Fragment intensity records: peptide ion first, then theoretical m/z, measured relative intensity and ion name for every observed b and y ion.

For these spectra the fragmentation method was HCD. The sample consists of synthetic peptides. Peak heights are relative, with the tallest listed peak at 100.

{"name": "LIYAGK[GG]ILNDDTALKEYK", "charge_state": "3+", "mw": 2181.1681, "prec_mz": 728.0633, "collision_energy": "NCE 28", "peakList": [[147.1128, 3, "y1+"], [227.1754, 36, "b2+"], [310.1761, 13, "y2+"], [390.2387, 10, "b3+"], [426.7449, 3, "y7++"], [439.2187, 6, "y3+"], [461.2758, 3, "b4+"], [541.7719, 2, "y9++"], [567.3137, 8, "y4+"], [598.7933, 4, "y10++"], [655.3353, 7, "y11++"], [680.3978, 5, "y5+"], [711.8774, 7, "y12++"], [751.4349, 5, "y6+"], [760.4352, 9, "b6+"], [832.9464, 6, "y13++"], [852.4825, 9, "y7+"], [861.4570, 40, "y14++"], [873.5193, 3, "b7+"], [896.9756, 38, "y15++"], [967.5095, 7, "y8+"], [978.5073, 100, "y16++"], [1035.0493, 7, "y17++"], [1082.5364, 6, "y9+"], [1196.5793, 11, "y10+"], [1309.6635, 12, "y11+"], [1422.7474, 7, "y12+"]]}

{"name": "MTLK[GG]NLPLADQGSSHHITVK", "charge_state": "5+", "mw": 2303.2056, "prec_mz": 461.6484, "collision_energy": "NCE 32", "peakList": [[147.1128, 100, "y1+"], [233.0954, 36, "b2+"], [246.1812, 24, "y2+"], [347.2289, 45, "y3+"], [367.7190, 15, "y6++"], [408.2258, 14, "b6++"], [411.2350, 24, "y7++"], [454.7511, 29, "y8++"], [456.7522, 14, "b7++"], [460.3130, 21, "y4+"], [483.2618, 53, "y9++"], [497.2634, 44, "y14+++"], [547.2911, 13, "y10++"], [588.3174, 25, "b4+"], [597.3719, 40, "y5+"], [604.8046, 34, "y11++"], [640.3231, 68, "y12++"], [696.8651, 30, "y13++"], [702.3604, 21, "b5+"], [734.4308, 11, "y6+"], [745.3915, 14, "y14++"], [815.4444, 23, "b6+"], [821.4628, 16, "y7+"], [908.4948, 14, "y8+"], [965.5163, 21, "y9+"]]}

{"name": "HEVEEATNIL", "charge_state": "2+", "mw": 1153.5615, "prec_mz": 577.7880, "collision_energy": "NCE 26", "peakList": [[132.1019, 8, "y1+"], [245.1860, 11, "y2+"], [348.1534, 4, "b6++"], [366.1772, 3, "b3+"], [398.6772, 10, "b7++"], [455.6987, 4, "b8++"], [495.2198, 4, "b4+"], [512.2407, 12, "b9++"], [624.2624, 15, "b5+"], [695.2995, 34, "b6+"], [796.3472, 15, "b7+"], [910.3901, 100, "b8+"], [1023.4742, 8, "b9+"]]}

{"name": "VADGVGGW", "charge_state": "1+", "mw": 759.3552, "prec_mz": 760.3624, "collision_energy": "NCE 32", "peakList": [[171.1128, 13, "b2+"], [205.0972, 43, "y1+"], [262.1186, 21, "y2+"], [286.1397, 17, "b3+"], [319.1401, 32, "y3+"], [343.1612, 100, "b4+"], [418.2085, 12, "y4+"], [442.2296, 13, "b5+"], [475.2299, 8, "y5+"], [556.2725, 6, "b7+"], [590.2569, 6, "y6+"]]}

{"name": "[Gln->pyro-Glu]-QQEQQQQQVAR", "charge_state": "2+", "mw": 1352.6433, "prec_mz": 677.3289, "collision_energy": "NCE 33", "peakList": [[175.1190, 56, "y1+"], [240.0979, 100, "b2+"], [246.1561, 87, "y2+"], [345.2245, 49, "y3+"], [369.1405, 53, "b3+"], [473.2831, 48, "y4+"], [497.1991, 19, "b4+"], [601.3416, 62, "y5+"], [625.2576, 15, "b5+"], [729.4002, 73, "y6+"], [857.4588, 79, "y7+"], [881.3748, 16, "b7+"], [985.5174, 18, "y8+"]]}

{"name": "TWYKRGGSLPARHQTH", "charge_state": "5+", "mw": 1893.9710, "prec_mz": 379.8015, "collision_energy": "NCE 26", "peakList": [[129.0659, 7, "y2++"], [156.0768, 31, "y1+"], [257.1244, 6, "y2+"], [282.8158, 39, "y7+++"], [288.1343, 17, "b2+"], [312.8277, 2, "b8+++"], [339.6751, 2, "y5++"], [375.1937, 23, "y6++"], [385.1830, 2, "y3+"], [423.7201, 100, "y7++"], [425.2219, 2, "b7++"], [439.5692, 3, "y12+++"], [468.7379, 16, "b8++"], [482.2675, 11, "y13+++"], [522.2419, 2, "y4+"], [525.2800, 4, "b9++"], [536.6219, 8, "y14+++"], [749.3801, 1, "y6+"]]}

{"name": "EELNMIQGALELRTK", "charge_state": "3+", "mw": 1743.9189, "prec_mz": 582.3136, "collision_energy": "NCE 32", "peakList": [[147.1128, 5, "y1+"], [248.1605, 7, "y2+"], [259.0925, 36, "b2+"], [259.1765, 2, "y4++"], [323.6978, 2, "y5++"], [372.1765, 4, "b3+"], [380.2398, 12, "y6++"], [404.2616, 14, "y3+"], [415.7584, 4, "y7++"], [444.2691, 36, "y8++"], [486.2195, 5, "b4+"], [508.2984, 73, "y9++"], [517.3456, 35, "y4+"], [564.8404, 81, "y10++"], [617.2599, 9, "b5+"], [630.3607, 70, "y11++"], [646.3882, 43, "y5+"], [687.3821, 87, "y12++"], [730.3440, 2, "b6+"], [743.9241, 53, "y13++"], [759.4723, 43, "y6+"], [808.4454, 5, "y14++"], [830.5094, 17, "y7+"], [887.5309, 100, "y8+"], [915.4241, 2, "b8+"], [1015.5895, 60, "y9+"], [1128.6736, 12, "y10+"], [1259.7140, 2, "y11+"]]}

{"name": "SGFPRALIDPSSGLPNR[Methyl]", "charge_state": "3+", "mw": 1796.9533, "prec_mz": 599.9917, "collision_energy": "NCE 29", "peakList": [[189.1346, 5, "y1+"], [200.6188, 5, "y3++"], [257.1608, 1, "y4++"], [292.1292, 5, "b3+"], [329.1876, 1, "y6++"], [365.2057, 1, "b7++"], [400.2303, 57, "y3+"], [421.2299, 39, "y8++"], [478.7434, 5, "y9++"], [479.2613, 7, "b9++"], [513.3143, 9, "y4+"], [527.7877, 4, "b10++"], [545.2831, 4, "b5+"], [570.3358, 34, "y5+"], [616.3202, 2, "b6+"], [657.3679, 40, "y6+"], [699.8724, 1, "b14++"], [729.4042, 17, "b7+"], [744.3999, 29, "y7+"], [753.9230, 17, "y14++"], [805.4203, 9, "b16++"], [841.4526, 29, "y8+"], [842.4883, 30, "b8+"], [956.4796, 6, "y9+"], [957.5153, 100, "b9+"], [1141.6000, 3, "b11+"], [1285.6536, 8, "b13+"]]}

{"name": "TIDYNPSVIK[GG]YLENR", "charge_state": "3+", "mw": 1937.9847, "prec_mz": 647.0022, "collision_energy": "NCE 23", "peakList": [[215.1390, 21, "b2+"], [289.1619, 3, "y2+"], [330.1660, 6, "b3+"], [418.2045, 5, "y3+"], [468.7485, 3, "y6++"], [493.2293, 1, "b4+"], [525.2905, 5, "y7++"], [531.2885, 4, "y4+"], [607.2722, 2, "b5+"], [666.8671, 26, "y10++"], [694.3519, 9, "y5+"], [723.8886, 11, "y11++"], [805.4203, 10, "y12++"], [862.9338, 100, "y13++"], [890.4254, 2, "b8+"], [919.4758, 2, "y14++"], [936.4897, 5, "y6+"], [1049.5739, 5, "y7+"], [1332.7271, 3, "y10+"]]}

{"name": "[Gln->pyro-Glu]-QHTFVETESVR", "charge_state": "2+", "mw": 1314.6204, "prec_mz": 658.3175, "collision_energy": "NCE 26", "peakList": [[175.1190, 10, "y1+"], [249.0982, 56, "b2+"], [274.1874, 2, "y2+"], [350.1459, 61, "b3+"], [361.2194, 12, "y3+"], [490.2620, 9, "y4+"], [497.2143, 46, "b4+"], [591.3097, 36, "y5+"], [596.2827, 36, "b5+"], [602.8015, 1, "y10++"], [720.3522, 100, "y6+"], [725.3253, 15, "b6+"], [819.4207, 70, "y7+"], [826.3730, 2, "b7+"], [955.4156, 3, "b8+"], [966.4891, 46, "y8+"], [1067.5367, 44, "y9+"]]}

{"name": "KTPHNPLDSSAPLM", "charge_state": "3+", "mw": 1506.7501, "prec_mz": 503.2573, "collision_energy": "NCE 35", "peakList": [[150.0583, 100, "y1+"], [230.1499, 4, "b2+"], [263.1424, 17, "y2+"], [289.6559, 4, "b5++"], [338.1823, 4, "b6++"], [360.1952, 24, "y3+"], [394.7243, 9, "b7++"], [452.2378, 17, "b8++"], [464.2616, 5, "b4+"], [495.7538, 11, "b9++"], [518.2643, 3, "y5+"], [539.2698, 21, "b10++"], [574.7884, 52, "b11++"], [578.3045, 9, "b5+"], [623.3148, 20, "b12++"], [679.8568, 2, "b13++"], [788.4413, 4, "b7+"], [903.4683, 4, "b8+"], [990.5003, 3, "b9+"], [1077.5323, 3, "b10+"], [1148.5695, 13, "b11+"]]}

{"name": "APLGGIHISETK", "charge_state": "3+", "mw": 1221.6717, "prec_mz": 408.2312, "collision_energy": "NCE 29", "peakList": [[147.1128, 19, "y1+"], [169.0972, 25, "b2+"], [248.1605, 70, "y2+"], [282.1812, 2, "b3+"], [289.1632, 2, "y5++"], [323.6872, 2, "b7++"], [357.6927, 30, "y6++"], [377.2031, 4, "y3+"], [414.2347, 4, "y7++"], [442.7455, 11, "y8++"], [464.2351, 32, "y4+"], [471.2562, 100, "y9++"], [527.7982, 86, "y10++"], [576.3246, 18, "y11++"], [577.3192, 28, "y5+"], [714.3781, 18, "y6+"], [884.4836, 2, "y8+"], [941.5051, 12, "y9+"], [1054.5891, 2, "y10+"]]}

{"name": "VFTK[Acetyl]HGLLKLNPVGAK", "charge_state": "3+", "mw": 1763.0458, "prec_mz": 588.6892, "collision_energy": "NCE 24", "peakList": [[247.1441, 13, "b2+"], [275.1714, 2, "y3+"], [348.1918, 1, "b3+"], [413.7609, 4, "y8++"], [470.3029, 2, "y9++"], [471.2926, 5, "y5+"], [533.8240, 1, "b9++"], [555.3557, 7, "y11++"], [585.3355, 5, "y6+"], [590.3661, 6, "b10++"], [623.8851, 17, "y12++"], [647.3875, 5, "b11++"], [698.4196, 6, "y7+"], [708.9379, 12, "y13++"], [759.4617, 100, "y14++"], [773.9589, 2, "b14++"], [809.4774, 5, "b15++"], [825.4617, 5, "b7+"], [826.5145, 3, "y8+"], [832.9960, 25, "y15++"], [938.5458, 5, "b8+"]]}